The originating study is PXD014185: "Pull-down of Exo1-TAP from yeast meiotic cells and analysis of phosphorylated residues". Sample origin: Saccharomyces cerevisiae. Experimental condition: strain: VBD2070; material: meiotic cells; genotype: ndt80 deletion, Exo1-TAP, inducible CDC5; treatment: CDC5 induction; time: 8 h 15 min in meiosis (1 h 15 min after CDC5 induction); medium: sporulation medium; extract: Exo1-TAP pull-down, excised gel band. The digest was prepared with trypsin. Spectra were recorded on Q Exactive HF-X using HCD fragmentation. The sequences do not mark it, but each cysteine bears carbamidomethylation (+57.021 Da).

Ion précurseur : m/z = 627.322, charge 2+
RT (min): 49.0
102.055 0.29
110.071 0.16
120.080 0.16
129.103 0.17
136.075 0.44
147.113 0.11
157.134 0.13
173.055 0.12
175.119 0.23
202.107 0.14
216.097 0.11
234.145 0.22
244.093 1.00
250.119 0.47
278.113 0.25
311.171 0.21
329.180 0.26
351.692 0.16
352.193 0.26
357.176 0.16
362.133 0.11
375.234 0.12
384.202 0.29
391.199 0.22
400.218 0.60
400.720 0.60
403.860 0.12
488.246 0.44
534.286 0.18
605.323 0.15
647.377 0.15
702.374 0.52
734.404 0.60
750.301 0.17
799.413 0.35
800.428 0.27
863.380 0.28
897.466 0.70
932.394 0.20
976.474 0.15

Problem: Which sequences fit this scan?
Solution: GDALYSISNVSK - very high, 99%

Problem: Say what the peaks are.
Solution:
244.093,b3
897.466,y8
734.404,y7
136.075,Y immonium
329.180,a4
234.145,y2
534.286,y5
129.103,y1-H2O
357.176,b4
647.377,y6
173.055,b2
147.113,y1
216.097,a3